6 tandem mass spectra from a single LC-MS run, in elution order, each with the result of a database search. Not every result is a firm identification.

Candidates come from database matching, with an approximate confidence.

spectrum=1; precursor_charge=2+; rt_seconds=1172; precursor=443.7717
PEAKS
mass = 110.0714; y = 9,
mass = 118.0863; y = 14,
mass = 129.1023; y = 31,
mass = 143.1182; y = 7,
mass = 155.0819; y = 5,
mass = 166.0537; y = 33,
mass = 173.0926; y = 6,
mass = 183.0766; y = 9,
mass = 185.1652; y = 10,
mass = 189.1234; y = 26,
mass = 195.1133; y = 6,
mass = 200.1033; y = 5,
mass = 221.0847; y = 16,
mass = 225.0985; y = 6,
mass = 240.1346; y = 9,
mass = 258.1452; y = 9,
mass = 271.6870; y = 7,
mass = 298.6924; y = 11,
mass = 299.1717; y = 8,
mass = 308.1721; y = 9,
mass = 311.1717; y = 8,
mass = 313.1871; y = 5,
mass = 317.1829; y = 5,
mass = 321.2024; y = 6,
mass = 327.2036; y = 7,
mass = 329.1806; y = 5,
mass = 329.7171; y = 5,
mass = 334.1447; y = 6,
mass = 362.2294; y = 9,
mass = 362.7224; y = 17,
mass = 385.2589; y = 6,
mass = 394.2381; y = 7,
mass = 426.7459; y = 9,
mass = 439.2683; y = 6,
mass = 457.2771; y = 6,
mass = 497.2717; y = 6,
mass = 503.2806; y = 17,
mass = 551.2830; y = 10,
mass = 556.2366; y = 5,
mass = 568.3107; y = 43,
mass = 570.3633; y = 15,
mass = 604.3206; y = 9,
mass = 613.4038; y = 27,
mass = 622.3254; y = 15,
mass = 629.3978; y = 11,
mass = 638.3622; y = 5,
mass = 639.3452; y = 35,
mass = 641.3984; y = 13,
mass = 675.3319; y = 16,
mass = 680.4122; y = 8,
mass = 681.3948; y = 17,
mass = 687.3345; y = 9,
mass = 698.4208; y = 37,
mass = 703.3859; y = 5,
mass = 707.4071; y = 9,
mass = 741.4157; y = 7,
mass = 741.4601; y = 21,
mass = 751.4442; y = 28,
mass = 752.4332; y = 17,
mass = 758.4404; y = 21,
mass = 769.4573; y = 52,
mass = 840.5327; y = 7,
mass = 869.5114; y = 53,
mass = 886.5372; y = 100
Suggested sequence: KEKAIQAV
Confidence: high, 98%
Also possible: -
Explained intensity: 45%
Source protein: U3 small nucleolar RNA-associated protein 25 homolog (UTP25, Q68CQ4)
What each peak is:
* 118.09 = y1
* 189.12 = y2
* 240.13 = b2-H2O
* 258.15 = b2
* 299.17 = y3-H2O
* 311.17 = int. EKA-H2O
* 313.19 = int. AIQ
* 317.18 = y3
* 329.18 = int. EKA
* 439.27 = b4-H2O
* 457.28 = b4
* 570.36 = b5
* 629.40 = y6
* 680.41 = b6-H2O
* 681.39 = b6-NH3
* 698.42 = b6
* 741.42 = y7-NH3
* 741.46 = a7
* 751.44 = b7-H2O
* 752.43 = b7-NH3
* 758.44 = y7
* 769.46 = b7
* 886.54 = precursor

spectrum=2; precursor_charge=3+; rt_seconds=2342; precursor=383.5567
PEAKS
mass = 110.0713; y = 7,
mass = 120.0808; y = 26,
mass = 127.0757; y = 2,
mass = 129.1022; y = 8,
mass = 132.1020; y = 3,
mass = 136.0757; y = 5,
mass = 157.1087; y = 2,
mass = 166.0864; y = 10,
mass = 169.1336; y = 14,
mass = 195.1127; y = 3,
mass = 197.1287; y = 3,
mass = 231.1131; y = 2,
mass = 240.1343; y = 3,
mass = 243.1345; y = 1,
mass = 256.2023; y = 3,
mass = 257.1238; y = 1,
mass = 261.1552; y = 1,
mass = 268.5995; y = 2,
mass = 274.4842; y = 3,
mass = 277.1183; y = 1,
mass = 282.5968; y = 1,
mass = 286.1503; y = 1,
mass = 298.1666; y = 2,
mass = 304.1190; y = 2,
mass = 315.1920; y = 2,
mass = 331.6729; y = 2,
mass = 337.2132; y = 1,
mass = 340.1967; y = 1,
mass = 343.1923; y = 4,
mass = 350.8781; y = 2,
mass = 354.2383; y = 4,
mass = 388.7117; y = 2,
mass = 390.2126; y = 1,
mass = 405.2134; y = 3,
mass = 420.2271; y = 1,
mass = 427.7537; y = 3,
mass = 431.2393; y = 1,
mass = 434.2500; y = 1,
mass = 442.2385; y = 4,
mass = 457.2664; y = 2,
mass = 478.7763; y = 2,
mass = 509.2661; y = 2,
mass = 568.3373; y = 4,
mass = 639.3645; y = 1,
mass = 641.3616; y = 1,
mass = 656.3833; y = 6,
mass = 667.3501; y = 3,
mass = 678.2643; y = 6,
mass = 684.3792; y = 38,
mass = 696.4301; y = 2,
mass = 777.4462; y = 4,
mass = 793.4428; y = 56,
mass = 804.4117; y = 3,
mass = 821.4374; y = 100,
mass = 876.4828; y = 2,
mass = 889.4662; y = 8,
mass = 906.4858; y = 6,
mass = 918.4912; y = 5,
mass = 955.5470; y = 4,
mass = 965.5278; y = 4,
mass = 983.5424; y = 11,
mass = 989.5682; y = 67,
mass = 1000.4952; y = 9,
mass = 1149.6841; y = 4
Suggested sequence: RERLEHPVL
Confidence: high, 99%
Also possible: -
Explained intensity: 45%
Source protein: Inactive C-alpha-formylglycine-generating enzyme 2 (SUMF2, Q8NBJ7)
What each peak is:
* 110.07 = imm(H)
* 132.10 = y1
* 286.15 = b2
* 656.38 = a5
* 667.35 = b5-NH3
* 684.38 = b5
* 793.44 = a6
* 804.41 = b6-NH3
* 821.44 = b6
* 918.49 = b7

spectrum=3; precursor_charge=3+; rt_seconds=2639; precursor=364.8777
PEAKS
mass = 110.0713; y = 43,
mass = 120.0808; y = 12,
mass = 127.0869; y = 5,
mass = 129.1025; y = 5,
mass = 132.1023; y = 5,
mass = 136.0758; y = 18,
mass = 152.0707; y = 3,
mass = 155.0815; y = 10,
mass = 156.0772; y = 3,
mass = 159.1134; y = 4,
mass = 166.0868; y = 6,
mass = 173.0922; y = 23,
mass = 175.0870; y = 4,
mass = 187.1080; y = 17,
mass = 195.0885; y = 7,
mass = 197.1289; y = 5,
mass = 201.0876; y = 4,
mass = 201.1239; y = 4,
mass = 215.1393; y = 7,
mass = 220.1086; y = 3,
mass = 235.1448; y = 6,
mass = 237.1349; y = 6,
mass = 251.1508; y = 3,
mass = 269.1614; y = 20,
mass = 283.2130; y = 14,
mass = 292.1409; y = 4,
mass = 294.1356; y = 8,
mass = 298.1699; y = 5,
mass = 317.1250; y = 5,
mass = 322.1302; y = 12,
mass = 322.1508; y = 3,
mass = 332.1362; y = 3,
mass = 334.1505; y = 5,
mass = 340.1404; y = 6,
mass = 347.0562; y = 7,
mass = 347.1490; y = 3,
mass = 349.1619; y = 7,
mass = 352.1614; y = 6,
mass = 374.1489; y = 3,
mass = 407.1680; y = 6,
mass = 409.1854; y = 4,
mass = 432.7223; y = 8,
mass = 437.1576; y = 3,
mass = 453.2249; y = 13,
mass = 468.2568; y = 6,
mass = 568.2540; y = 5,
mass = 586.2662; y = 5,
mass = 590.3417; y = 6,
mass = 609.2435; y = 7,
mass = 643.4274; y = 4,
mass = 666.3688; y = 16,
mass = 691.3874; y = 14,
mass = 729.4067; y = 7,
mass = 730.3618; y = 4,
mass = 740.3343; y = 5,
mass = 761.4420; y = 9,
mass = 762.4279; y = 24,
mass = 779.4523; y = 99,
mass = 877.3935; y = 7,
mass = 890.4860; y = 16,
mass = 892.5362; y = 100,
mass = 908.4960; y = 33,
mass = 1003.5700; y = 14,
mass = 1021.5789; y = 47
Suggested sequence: AEIATYRRL
Confidence: fairly high, 95%
Also possible: -
Explained intensity: 46%
Source protein: Keratin, type I cytoskeletal 18 (KRT18, P05783)
What each peak is:
* 132.10 = y1
* 136.08 = imm(Y)
* 173.09 = a2
* 201.09 = b2
* 590.34 = y4-NH3
* 691.39 = y5-NH3
* 761.44 = y6-H2O
* 762.43 = y6-NH3
* 779.45 = y6
* 892.54 = y7
* 1003.57 = y8-H2O
* 1021.58 = y8

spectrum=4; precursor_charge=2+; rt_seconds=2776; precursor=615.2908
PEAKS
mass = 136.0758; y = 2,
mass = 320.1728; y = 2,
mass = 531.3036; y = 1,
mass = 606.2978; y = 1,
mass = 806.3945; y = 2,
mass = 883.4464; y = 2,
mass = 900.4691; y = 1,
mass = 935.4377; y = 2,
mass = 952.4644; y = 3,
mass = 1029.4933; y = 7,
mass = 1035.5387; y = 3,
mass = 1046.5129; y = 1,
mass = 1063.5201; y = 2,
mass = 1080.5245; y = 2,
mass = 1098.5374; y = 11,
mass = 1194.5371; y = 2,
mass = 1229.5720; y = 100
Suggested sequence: AERRFYEQM
Confidence: fairly high, 90%
Also possible: -
Explained intensity: 82%
What each peak is:
* 136.08 = imm(Y)
* 806.39 = b6-NH3
* 935.44 = b7-NH3
* 952.46 = b7
* 1029.49 = y7
* 1080.52 = b8
* 1229.57 = precursor

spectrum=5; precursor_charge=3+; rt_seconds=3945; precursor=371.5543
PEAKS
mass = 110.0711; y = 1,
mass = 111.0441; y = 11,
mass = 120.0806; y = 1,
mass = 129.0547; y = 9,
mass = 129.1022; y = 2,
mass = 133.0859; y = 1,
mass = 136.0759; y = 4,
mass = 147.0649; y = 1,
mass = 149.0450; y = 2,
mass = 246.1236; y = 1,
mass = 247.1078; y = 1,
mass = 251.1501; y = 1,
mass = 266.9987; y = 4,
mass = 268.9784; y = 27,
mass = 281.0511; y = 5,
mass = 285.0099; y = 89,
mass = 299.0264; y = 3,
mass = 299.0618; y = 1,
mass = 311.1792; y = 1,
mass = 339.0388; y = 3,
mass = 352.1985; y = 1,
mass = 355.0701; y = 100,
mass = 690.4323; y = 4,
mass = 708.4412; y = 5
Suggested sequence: QYLPKLHTL
Confidence: low, 60%
Also possible: -
What each peak is:
* 110.07 = imm(H)
* 136.08 = imm(Y)
* 352.20 = y3-H2O
* 690.43 = y6-H2O
* 708.44 = y6

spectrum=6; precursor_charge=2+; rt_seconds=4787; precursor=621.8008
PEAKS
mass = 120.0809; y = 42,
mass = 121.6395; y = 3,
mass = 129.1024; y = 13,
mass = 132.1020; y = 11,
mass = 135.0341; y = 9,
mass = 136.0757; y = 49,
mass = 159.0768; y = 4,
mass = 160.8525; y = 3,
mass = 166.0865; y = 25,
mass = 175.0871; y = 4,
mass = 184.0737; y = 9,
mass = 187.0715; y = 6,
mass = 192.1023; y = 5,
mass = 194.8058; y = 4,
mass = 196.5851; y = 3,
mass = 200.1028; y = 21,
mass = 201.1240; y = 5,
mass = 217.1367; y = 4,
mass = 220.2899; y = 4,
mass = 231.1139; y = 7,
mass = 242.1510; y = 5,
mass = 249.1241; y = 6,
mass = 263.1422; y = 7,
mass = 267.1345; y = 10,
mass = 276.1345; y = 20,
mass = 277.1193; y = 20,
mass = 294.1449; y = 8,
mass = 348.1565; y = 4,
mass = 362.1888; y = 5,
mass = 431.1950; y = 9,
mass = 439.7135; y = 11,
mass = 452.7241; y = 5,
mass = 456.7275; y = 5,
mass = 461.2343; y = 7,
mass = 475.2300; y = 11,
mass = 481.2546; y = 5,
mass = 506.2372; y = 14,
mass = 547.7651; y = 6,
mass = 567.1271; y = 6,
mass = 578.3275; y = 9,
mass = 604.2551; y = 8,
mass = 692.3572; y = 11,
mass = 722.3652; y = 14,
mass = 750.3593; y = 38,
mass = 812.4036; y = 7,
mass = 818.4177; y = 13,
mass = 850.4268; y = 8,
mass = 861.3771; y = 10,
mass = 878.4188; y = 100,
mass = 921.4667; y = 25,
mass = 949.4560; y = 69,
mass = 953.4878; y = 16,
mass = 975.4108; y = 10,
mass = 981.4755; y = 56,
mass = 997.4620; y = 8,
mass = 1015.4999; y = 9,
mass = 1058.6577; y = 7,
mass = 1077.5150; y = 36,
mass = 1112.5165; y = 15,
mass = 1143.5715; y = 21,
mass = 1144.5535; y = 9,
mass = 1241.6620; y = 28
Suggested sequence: GEYRMLQAQF
Confidence: high, 99%
Also possible: -
Explained intensity: 57%
Source protein: E3 ubiquitin-protein ligase BRE1B (RNF40, O75150)
What each peak is:
* 120.08 = imm(F)
* 136.08 = imm(Y)
* 159.08 = a2
* 166.09 = y1
* 187.07 = b2
* 200.10 = int. QA
* 242.15 = int. LQ
* 276.13 = y2-H2O
* 277.12 = y2-NH3
* 294.14 = y2
* 348.16 = y3-NH3
* 439.71 = b7 2+
* 475.23 = b8 2+
* 506.24 = b4
* 722.37 = a6
* 750.36 = b6
* 850.43 = a7
* 878.42 = b7
* 921.47 = a8
* 949.46 = b8
* 1077.52 = b9

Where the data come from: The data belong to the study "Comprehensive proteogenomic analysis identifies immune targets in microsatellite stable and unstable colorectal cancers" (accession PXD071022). The sample was taken from Homo sapiens. The sample: material: primary tumor tissue (large intestine); clinical group: colorectal adenocarcinoma; extract: HLA class I peptides (W6/32 immunoprecipitation). The workflow contained no protease digestion step. Measurements were performed with Orbitrap Ascend as the instrument.